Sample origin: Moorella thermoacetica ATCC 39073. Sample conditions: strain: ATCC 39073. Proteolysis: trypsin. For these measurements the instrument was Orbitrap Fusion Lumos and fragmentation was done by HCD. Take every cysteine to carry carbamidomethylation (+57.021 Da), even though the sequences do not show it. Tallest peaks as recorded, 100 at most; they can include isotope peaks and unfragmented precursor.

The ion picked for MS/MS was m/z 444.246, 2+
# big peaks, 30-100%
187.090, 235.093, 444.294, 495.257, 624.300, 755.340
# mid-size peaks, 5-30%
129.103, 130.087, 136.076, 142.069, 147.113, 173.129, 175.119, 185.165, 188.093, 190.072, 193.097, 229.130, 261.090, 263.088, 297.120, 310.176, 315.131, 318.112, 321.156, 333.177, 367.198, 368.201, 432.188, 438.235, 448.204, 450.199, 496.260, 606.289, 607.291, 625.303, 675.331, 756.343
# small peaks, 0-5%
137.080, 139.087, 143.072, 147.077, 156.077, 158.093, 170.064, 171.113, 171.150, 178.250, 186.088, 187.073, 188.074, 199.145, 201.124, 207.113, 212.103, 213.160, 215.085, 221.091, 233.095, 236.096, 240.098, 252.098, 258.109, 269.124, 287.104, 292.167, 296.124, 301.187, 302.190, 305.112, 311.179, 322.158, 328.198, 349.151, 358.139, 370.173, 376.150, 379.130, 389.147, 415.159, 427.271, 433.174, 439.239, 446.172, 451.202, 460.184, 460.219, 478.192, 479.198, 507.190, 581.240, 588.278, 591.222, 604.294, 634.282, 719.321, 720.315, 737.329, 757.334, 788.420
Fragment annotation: 147.113: y1, 333.177: y3, 448.204: y4, 604.294: y6, 675.331: y7, 788.420: y8, 213.160: b2, 129.103: y1-H2O, 130.087: y1-NH3, 185.165: a2
Sequence: VLAGVDGEK
Confidence: 0.90
Mods: none | Calculated monoisotopic mass: 886.4760 Da | Measured neutral mass: 886.477 Da | Stretches of unproven order: G4-V5, G7-E8